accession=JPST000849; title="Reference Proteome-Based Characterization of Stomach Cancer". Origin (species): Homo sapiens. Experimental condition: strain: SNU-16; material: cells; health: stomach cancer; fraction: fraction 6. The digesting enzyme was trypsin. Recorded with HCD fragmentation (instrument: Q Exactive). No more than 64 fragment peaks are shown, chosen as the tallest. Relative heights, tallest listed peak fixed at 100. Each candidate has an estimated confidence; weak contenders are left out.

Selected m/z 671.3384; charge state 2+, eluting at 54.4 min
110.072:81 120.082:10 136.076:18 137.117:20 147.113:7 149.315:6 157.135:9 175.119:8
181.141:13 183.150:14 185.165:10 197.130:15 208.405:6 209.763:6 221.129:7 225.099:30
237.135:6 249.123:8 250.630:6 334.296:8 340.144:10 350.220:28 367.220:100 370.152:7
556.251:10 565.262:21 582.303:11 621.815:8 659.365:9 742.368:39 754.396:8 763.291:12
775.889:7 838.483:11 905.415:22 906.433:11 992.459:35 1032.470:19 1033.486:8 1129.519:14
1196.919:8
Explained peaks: {"y1": 181.141, "y2": 367.220, "y5": 742.368, "y7": 992.459, "y8": 1129.519, "y8^2": 565.262, "b3": 350.220, "b5-18": 582.303, "a2": 185.165, "int. HS": 225.099, "int. VH": 237.135, "immonium H": 110.072, "immonium Y": 136.076}
Peptide call: LVHSYPYDWR[Label:13C(6)]
Match probability: 99%
Molecular formula: C58[13C]6H86N16O16
Precursor error: +1.0 ppm
Measured neutral mass: 1340.662 Da
Residues whose order the peaks leave open: L1-V2, S4-Y5, P6-D8